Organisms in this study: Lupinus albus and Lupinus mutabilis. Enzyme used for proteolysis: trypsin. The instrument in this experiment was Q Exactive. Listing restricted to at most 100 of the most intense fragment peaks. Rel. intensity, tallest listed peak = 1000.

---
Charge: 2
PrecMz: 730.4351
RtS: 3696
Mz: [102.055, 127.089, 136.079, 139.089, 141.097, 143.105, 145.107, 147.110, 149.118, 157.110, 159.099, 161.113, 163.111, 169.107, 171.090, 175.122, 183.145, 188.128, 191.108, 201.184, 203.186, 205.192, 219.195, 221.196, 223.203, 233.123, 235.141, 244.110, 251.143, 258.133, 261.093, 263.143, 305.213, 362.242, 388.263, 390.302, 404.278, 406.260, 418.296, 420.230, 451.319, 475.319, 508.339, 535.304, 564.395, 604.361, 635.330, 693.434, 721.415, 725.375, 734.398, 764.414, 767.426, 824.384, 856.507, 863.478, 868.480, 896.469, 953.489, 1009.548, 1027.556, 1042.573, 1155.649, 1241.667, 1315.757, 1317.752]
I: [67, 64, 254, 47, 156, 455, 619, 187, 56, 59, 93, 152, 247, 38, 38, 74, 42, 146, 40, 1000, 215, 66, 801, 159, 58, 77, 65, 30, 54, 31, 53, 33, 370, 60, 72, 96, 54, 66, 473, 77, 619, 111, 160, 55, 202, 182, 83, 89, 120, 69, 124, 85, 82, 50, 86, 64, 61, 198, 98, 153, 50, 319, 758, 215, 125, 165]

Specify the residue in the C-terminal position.
Lysine, symbol K.

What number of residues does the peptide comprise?
It contains 7 residues.

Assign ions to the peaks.
  102.055 immonium E
  305.213 tag ion
  390.302 a_1
  418.296 b_1
  451.319 y_1
  475.319 b_2
  604.361 b_3
  767.426 b_4
  856.507 y_4
  896.469 b_5
  1009.548 b_6
  1042.573 y_6

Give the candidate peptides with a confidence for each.
(+304.21)-IGEYEIK(+304.21) 99%

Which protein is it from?
Histidine--tRNA ligase, cytoplasmic (Lalb_Chr16g0387641, A0A6A4P6X7, Lupinus albus), residues 575 to 581 (other genes whose proteins hold it: 1).

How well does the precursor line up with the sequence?
Calculation gives m/z 730.4345, hence an error of +0.9 ppm.

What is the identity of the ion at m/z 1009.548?
m/z 1009.548 is due to b_6, that is, the first 6 residues (IGEYEI), charge 1+.